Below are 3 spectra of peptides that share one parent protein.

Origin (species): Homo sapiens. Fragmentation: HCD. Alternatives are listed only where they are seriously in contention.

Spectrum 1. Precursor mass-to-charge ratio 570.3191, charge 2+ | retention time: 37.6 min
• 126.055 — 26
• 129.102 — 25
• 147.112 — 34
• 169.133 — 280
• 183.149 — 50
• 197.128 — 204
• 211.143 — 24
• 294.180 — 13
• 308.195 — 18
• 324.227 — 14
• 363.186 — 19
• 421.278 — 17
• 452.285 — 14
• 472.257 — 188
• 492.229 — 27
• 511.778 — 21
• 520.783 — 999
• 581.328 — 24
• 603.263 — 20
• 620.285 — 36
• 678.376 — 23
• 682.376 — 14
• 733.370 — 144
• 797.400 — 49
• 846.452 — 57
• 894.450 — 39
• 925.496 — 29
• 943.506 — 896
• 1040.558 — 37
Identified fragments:
mz,ion
129.102,y1-H2O
147.112,y1
169.133,a2
183.149,internal PI-CO
197.128,b2
211.143,internal PI
294.180,b3
308.195,internal PPI
324.227,internal PIL
363.186,y3
421.278,internal PPIL
452.285,internal PILQ
472.257,y8^2
492.229,y4
511.778,y9-H2O^2
520.783,y9^2
581.328,internal PILQE
603.263,y5-NH3
620.285,y5
678.376,internal PPILQE
682.376,internal PILQET
733.370,y6
846.452,y7
925.496,y8-H2O
943.506,y8
1040.558,y9
Best match: VPPILQETDK
Estimated confidence: 0.99
Close rivals: -

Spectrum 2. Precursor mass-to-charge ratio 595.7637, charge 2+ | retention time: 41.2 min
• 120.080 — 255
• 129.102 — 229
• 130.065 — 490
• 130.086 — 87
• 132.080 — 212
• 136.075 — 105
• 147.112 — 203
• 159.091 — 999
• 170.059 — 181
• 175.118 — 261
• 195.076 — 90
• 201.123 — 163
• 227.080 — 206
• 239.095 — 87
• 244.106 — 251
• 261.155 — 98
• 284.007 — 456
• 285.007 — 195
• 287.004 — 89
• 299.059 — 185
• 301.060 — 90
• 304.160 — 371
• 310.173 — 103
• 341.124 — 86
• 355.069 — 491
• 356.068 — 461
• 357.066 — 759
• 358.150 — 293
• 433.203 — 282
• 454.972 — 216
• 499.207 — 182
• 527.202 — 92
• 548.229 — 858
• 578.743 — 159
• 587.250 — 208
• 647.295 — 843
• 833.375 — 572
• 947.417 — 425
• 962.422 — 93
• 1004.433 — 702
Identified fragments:
mz,ion
159.091,imm W
175.118,y1
244.106,b2
304.160,y2
341.124,b3-NH3
358.150,b3
433.203,y3
527.202,b4-NH3
548.229,y4
587.250,parent-NH3^2
647.295,y5
833.375,y6
947.417,y7
1004.433,y8
Best match: WGNWVDEER
Estimated confidence: 0.99
Close rivals: -

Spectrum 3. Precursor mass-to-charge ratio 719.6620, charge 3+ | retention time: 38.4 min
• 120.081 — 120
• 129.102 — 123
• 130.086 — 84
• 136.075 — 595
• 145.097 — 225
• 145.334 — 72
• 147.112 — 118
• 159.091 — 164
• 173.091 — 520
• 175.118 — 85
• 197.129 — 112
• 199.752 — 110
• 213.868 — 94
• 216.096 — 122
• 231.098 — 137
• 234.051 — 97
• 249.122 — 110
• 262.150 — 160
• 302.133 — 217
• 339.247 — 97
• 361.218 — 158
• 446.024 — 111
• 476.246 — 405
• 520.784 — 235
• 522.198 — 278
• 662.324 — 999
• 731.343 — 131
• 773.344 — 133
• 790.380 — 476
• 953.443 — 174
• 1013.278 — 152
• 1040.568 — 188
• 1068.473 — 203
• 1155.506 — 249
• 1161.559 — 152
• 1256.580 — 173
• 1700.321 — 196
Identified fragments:
mz,ion
136.075,imm Y
145.097,a2
159.091,imm W
173.091,b2
175.118,y1
197.129,internal PV
216.096,internal SQ
262.150,y2
302.133,b3
361.218,y3
476.246,y4
662.324,y5
790.380,y6
953.443,y7
1068.473,y8
1155.506,y9
Best match: TAEPVSQSTTSDYQWDVSR
Estimated confidence: 0.99
Close rivals: -

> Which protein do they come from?
Protein LYRIC (MTDH, Q86UE4).

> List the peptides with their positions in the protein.
TAEPVSQSTTSDYQWDVSR (352-370), WGNWVDEER (401-409), VPPILQETDK (536-545).

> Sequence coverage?
38 of 582 residues covered (7%).